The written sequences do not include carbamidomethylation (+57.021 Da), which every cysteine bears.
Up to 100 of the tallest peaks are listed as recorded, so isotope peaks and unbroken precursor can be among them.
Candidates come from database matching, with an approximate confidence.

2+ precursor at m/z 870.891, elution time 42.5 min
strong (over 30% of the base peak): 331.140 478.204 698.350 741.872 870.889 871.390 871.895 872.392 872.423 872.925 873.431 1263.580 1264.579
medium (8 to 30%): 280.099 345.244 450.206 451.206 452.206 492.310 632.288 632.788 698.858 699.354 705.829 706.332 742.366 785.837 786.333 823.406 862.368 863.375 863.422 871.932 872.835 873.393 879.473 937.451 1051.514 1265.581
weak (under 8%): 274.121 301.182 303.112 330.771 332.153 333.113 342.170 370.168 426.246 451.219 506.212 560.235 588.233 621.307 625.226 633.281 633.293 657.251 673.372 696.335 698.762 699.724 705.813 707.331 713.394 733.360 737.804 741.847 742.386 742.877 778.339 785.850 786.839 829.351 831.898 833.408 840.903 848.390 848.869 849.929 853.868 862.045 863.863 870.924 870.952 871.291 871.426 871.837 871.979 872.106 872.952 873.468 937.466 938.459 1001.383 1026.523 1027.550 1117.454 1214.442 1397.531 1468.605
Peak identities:
345.244  y3 +VVK
492.310  y4 +F
823.406  y7 +SED
937.466  y8 +N
1051.514  y9 +N
1263.580  y11 +PD
632.288  y11++
705.829  y12++ +F
785.850  y13++ +C
331.140  b3 +LGC
478.204  b4 +F
862.368  precursor-NH3++
870.889  precursor++
632.788  y11++ isotope
633.293  y11++ 2nd isotope
706.332  y12++ isotope
1264.579  y11 isotope
1265.581  y11 2nd isotope
Proposed sequence: LGCFPDNNSEDFVVK
Match confidence: very high, 99%
Mods: only the fixed ones | Formula: C76H113N19O26S | Bond coverage: 8 of 14 | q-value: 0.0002 | Observed mass: 1739.767 Da

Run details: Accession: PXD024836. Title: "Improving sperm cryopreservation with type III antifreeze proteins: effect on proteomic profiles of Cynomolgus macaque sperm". Recorded for this sample: organism: Macaca fascicularis; material: sperm. The protein sample was treated with trypsin for digestion. Data were collected on timsTOF Pro.